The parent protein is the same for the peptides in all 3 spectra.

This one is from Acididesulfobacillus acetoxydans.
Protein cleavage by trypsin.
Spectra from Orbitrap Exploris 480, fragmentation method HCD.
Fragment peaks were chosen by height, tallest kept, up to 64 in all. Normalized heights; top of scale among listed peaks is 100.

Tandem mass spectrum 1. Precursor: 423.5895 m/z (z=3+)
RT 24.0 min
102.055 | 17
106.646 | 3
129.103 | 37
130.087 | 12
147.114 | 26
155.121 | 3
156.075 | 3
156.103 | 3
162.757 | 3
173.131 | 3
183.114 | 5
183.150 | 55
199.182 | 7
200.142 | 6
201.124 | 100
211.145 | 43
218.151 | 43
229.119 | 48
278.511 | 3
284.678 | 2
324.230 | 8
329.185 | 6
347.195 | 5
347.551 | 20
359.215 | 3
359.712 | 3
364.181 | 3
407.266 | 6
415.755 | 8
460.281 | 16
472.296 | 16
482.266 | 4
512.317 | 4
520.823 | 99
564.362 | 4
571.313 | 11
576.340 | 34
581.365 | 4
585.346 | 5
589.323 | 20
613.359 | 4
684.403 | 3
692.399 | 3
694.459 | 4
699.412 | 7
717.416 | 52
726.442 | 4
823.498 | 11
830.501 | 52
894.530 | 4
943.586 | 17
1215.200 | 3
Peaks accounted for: 147.11 y1, 218.15 y2, 347.20 y3, 460.28 y4, 589.32 y5, 717.42 y6, 359.22 y6++, 830.50 y7, 415.76 y7++, 943.59 y8, 472.30 y8++, 520.82 y9++, 347.55 y9+++, 585.35 y10++, 229.12 b2, 129.10 y1-H2O, 130.09 y1-NH3, 200.14 y2-H2O, 329.19 y3-H2O, 571.31 y5-H2O, 699.41 y6-H2O, 576.34 y10-H2O++, 201.12 a2, 183.15 internal PL-CO, 211.15 internal PL, 324.23 internal PLI, 581.37 internal PLIKE, 102.06 imm. E
Putative peptide: VEPLIKELEAK [0.99]

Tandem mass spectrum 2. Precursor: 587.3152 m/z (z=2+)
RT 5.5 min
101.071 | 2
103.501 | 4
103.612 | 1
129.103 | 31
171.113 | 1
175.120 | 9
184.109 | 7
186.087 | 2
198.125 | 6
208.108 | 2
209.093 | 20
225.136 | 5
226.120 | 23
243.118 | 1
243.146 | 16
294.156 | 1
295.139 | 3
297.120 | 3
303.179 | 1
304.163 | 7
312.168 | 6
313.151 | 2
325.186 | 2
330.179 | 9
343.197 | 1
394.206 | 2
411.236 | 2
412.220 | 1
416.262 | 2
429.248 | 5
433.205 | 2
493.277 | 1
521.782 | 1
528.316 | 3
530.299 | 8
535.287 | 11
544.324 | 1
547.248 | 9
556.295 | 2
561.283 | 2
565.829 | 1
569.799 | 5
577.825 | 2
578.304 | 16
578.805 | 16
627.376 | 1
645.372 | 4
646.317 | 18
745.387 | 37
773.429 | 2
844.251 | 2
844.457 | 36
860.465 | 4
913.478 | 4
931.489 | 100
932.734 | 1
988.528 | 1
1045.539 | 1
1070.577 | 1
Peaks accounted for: 175.12 y1, 304.16 y2, 433.21 y3, 547.25 y4, 646.32 y5, 745.39 y6, 844.46 y7, 931.49 y8, 530.30 y9++, 243.15 b2, 330.18 b3, 429.25 b4, 528.32 b5, 913.48 y8-H2O, 521.78 y9-NH3++, 225.14 b2-H2O, 226.12 b2-NH3, 312.17 b3-H2O, 313.15 b3-NH3, 411.24 b4-H2O, 412.22 b4-NH3, 578.81 parent-NH3++
Putative peptide: NKSVVVNEER [0.99]
Further peaks fit a co-eluting peptide: QGQSQTQLQR (2+, m/z 587.30): 186.09 b2, 303.18 y2, 416.26 y3, 544.32 y4, 645.37 y5, 773.43 y6, 860.47 y7, 988.53 y8, 1045.54 y9

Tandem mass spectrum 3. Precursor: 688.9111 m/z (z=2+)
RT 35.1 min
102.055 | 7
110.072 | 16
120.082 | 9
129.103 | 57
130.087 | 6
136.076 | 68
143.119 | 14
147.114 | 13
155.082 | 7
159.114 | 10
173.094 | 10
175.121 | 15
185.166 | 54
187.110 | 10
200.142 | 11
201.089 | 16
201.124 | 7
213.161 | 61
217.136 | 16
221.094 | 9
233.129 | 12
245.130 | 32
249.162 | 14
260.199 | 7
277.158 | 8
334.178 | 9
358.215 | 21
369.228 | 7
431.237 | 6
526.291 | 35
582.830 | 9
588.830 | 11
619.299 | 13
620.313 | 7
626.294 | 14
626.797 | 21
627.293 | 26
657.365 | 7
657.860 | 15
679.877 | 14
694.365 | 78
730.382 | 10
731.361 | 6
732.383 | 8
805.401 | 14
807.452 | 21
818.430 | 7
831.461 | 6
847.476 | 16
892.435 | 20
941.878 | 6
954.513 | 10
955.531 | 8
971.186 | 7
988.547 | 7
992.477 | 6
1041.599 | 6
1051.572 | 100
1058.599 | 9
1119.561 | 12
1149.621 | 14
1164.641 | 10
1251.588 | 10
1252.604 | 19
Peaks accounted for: 175.12 y1, 369.23 y3, 694.37 y6, 807.45 y7, 954.51 y8, 1051.57 y9, 526.29 y9++, 1164.64 y10, 582.83 y10++, 213.16 b2, 185.17 a2, 358.22 internal IPF, 120.08 imm. F
Putative peptide: LVIPFLPNNPPR [0.99]
Further peaks fit a co-eluting peptide: VLVEKFDIGGISSVEDDLK (3+, m/z 688.37): 147.11 y1, 260.20 y2, 619.30 y5, 805.40 y7, 831.46 b7, 892.44 y8, 1058.60 b10, 1119.56 y11

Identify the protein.
Sulfite reductase (NADPH) (DEACI_0669, A0A8S0X3E4).

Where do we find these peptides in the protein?
VEPLIKELEAK (96-106), NKSVVVNEER (220-229), LVIPFLPNNPPR (273-284).

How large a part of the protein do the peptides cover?
They cover 33 of 352 residues (9%).